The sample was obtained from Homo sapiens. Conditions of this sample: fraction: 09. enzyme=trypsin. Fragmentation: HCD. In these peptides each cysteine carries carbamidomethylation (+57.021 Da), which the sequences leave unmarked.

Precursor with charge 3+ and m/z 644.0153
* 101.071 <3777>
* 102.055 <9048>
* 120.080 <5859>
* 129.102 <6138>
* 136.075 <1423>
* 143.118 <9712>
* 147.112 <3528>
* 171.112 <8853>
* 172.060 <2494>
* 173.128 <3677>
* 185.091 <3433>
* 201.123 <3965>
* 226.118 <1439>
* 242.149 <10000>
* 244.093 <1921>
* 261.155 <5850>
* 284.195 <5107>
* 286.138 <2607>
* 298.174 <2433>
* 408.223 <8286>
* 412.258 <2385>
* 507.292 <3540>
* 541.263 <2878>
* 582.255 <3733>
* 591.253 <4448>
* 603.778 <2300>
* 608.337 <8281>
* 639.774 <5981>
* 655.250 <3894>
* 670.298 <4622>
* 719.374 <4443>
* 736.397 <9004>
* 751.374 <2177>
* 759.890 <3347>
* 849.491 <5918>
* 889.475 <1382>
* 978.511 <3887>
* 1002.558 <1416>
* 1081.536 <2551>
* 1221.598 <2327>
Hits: {"AVLQPSINEEIQTVFNK": "99%"}
Modified residues: none | Error: +1.7 ppm | Bonds covered: 12 of 16 | Protein match: Deoxynucleotidyltransferase terminal-interacting protein 1 (DNTTIP1, Q9H147) | Taxon: Homo sapiens | Order taken from the database: A1-V2, P5-I7, N8-E9
Fragment assignments:
m/z 101.071: imm Q
m/z 102.055: imm E
m/z 120.080: imm F
m/z 129.102: y1-H2O
m/z 143.118: a2
m/z 147.112: y1
m/z 171.112: b2
m/z 173.128: int. SI-CO
m/z 185.091: int. PS
m/z 201.123: int. SI
m/z 226.118: int. QP
m/z 242.149: int. LQ
m/z 244.093: int. NE
m/z 261.155: y2
m/z 284.195: b3
m/z 298.174: int. PSI
m/z 408.223: y3
m/z 412.258: b4
m/z 507.292: y4
m/z 541.263: int. PSINE
m/z 608.337: y5
m/z 670.298: int. PSINEE
m/z 719.374: y6-NH3
m/z 736.397: y6
m/z 751.374: y13-NH3(2+)
m/z 759.890: y13(2+)
m/z 978.511: y8
m/z 1081.536: b10
m/z 1221.598: y10